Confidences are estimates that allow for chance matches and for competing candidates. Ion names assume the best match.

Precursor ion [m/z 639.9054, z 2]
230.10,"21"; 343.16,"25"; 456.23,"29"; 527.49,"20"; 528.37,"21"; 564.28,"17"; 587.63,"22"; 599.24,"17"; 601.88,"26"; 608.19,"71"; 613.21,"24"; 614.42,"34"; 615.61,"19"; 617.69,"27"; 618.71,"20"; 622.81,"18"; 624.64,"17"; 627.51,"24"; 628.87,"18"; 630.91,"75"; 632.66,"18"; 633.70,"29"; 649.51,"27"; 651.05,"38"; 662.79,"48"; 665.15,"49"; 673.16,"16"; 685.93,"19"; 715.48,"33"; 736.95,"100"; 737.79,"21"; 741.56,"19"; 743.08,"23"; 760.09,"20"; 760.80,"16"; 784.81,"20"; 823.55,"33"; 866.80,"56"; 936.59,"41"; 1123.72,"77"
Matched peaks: 564.28 (y3), 665.15 (y4), 823.55 (y6), 936.59 (y7), 343.16 (b1), 456.23 (b2), 614.42 (b4), 715.48 (b5), 630.91 (precursor-H2O²⁺)
Match: [+229.1629]-ILSATTSK[+229.1629] (confidence 95%)
Mods: a TMT 6/10/11-plex tag on the N-terminus and a TMT 6/10/11-plex tag on K8; Precursor mass error: +0.2 ppm; Share of listed intensity explained: 27%; Cleavages seen: 4 of 7; Protein: Alpha-internexin (INA, Q16352); Taxon: Homo sapiens; Observed mass: 1277.796 Da; Residues whose order the peaks leave open: S3-A4, T6-K8

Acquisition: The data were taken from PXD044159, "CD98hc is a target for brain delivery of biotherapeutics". Sample species: Homo sapiens. The peptides come from proteins digested with trypsin. Spectra were acquired by CID fragmentation; the instrument was Orbitrap Fusion. MS2 resolution: low (0.5 m/z tolerance).